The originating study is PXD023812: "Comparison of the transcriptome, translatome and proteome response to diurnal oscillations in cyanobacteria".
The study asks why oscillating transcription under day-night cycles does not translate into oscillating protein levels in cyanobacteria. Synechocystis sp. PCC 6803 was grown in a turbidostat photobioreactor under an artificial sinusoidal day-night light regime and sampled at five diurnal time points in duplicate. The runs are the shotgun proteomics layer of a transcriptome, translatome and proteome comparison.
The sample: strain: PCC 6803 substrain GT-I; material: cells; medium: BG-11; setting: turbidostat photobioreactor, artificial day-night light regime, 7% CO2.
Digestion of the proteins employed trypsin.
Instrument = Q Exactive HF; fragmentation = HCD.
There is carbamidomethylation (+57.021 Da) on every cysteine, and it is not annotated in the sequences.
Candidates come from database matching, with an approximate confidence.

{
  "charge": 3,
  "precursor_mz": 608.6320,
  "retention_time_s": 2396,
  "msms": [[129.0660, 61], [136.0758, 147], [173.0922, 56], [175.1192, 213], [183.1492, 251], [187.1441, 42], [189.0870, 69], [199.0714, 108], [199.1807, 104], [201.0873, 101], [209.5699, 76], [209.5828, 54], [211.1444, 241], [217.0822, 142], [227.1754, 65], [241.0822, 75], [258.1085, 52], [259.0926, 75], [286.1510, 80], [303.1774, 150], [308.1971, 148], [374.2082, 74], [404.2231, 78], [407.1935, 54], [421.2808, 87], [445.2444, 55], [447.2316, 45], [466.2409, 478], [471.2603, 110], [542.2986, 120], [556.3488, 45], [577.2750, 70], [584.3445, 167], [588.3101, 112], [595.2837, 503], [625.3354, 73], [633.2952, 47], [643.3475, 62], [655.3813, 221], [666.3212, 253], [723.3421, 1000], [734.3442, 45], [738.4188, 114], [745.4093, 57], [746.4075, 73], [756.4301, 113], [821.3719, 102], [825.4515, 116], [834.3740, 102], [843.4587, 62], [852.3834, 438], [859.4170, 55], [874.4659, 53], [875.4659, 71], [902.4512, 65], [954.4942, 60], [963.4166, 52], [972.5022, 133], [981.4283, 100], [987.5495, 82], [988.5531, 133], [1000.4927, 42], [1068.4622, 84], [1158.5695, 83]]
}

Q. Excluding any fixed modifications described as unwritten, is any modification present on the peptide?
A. No.

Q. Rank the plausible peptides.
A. LPPLYATSEEGAEYQR
Estimated confidence: fairly high
Alternatives: PLPLYATSEEGAEYQR, very low

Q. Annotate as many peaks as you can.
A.
129.0660 → int GA
136.0758 → Imm-Y
173.0922 → int AT
175.1192 → y1
183.1492 → a2
189.0870 → int TS
199.0714 → int SE-H2O
201.0873 → int AE
211.1444 → b2
217.0822 → int SE
241.0822 → int EE-H2O
258.1085 → int EGA
259.0926 → int EE
286.1510 → y2-NH3
303.1774 → y2
308.1971 → b3
374.2082 → int PLY
421.2808 → b4
445.2444 → int PLYA
466.2409 → y3
471.2603 → int PPLY
542.2986 → int PPLYA
556.3488 → a5
577.2750 → y4-H2O
584.3445 → b5
595.2837 → y4
643.3475 → int PPLYAT
655.3813 → b6
666.3212 → y5
723.3421 → y6
738.4188 → b7-H2O
756.4301 → b7
825.4515 → b8-H2O
834.3740 → y7-H2O
843.4587 → b8
852.3834 → y7
954.4942 → b9-H2O
963.4166 → y8-H2O
972.5022 → b9
981.4283 → y8
1068.4622 → y9
1158.5695 → b11

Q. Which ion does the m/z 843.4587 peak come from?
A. At m/z 843.4587 the ion is b8, which denotes the first 8 residues (LPPLYATS), charge 1+.

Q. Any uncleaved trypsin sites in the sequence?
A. No missed cleavages.

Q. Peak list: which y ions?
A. y1, y2, y3, y4, y5, y6, y7, y8 and y9.